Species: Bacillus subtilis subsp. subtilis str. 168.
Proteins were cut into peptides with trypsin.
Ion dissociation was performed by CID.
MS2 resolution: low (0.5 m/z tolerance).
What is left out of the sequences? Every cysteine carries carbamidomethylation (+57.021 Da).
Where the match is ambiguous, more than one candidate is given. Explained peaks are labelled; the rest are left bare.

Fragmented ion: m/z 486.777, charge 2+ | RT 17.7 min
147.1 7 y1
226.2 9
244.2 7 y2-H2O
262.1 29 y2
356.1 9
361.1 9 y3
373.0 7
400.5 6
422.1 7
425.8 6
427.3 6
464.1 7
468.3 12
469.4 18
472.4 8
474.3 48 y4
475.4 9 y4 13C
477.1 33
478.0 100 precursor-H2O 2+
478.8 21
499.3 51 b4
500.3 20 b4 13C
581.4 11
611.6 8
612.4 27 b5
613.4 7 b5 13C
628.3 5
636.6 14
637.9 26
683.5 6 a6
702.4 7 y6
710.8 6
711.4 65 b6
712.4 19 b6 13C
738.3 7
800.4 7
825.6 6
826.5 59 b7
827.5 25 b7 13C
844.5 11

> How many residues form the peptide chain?
A total of 8 residues.

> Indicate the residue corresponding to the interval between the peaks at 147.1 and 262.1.
Taking the difference yields 115.0, in agreement with aspartate (D), residue mass 115.0.

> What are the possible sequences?
NRLDLVDK, confident

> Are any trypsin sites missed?
1 altogether: after R2.

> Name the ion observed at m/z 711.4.
m/z: 711.4 | Ion: b6 | Description: the first 6 residues (NRLDLV), charge 1+

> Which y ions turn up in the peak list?
y1, y2, y3, y4 and y6.

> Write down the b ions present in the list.
b4, b5, b6 and b7.